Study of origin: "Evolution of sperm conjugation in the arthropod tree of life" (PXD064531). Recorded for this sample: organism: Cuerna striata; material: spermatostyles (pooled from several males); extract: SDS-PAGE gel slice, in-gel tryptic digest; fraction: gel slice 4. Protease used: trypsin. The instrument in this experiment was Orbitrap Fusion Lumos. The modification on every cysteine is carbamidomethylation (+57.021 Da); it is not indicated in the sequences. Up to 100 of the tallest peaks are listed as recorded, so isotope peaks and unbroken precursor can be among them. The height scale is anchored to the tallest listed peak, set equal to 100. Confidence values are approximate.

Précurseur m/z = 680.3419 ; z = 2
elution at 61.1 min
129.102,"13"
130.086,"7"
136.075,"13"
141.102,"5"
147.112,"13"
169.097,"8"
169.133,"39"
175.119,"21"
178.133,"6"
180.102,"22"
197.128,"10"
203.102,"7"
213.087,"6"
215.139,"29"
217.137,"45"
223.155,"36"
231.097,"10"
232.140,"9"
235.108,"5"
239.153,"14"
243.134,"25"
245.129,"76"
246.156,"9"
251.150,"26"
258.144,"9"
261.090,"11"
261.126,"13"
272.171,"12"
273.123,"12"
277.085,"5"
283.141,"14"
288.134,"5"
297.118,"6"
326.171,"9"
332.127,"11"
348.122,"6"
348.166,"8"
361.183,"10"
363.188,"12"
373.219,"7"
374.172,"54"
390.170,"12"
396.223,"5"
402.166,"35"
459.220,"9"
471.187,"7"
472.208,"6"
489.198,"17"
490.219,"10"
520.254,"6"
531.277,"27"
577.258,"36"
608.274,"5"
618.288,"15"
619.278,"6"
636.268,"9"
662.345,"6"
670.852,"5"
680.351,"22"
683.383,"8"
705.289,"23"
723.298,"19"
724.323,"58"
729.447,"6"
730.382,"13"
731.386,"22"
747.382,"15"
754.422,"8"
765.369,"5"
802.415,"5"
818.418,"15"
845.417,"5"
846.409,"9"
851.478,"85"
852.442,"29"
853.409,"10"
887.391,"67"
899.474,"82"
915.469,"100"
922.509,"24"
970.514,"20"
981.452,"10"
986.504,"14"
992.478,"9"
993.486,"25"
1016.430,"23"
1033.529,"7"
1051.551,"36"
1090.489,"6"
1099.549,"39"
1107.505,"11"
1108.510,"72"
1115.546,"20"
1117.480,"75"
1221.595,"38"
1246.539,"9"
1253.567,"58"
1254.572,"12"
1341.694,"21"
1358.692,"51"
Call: LMEAPANIM(+15.99)TPR (high, 99%)
Modifications: oxidation on M9
Chemical formula: C57H98N16O18S2
Theoretical neutral mass: 1358.6686 Da
Share of listed intensity explained: 22%
Bond coverage: 9 of 11
Protein match: Cytosol aminopeptidase (g.25466, A0A1B6F785)
Location: 229-240
Order taken from the database: L1-M2, N7-I8
Fragment annotation: 175.119 y1, 272.171 y2, 373.219 y3, 520.254 y4, 747.382 y6, 818.418 y7, 915.469 y8, 986.504 y9, 1115.546 y10, 245.129 b2, 374.172 b3, 683.383 y6-CH4SO, 754.422 y7-CH4SO, 922.509 y9-CH4SO, 1051.551 y10-CH4SO, 217.137 a2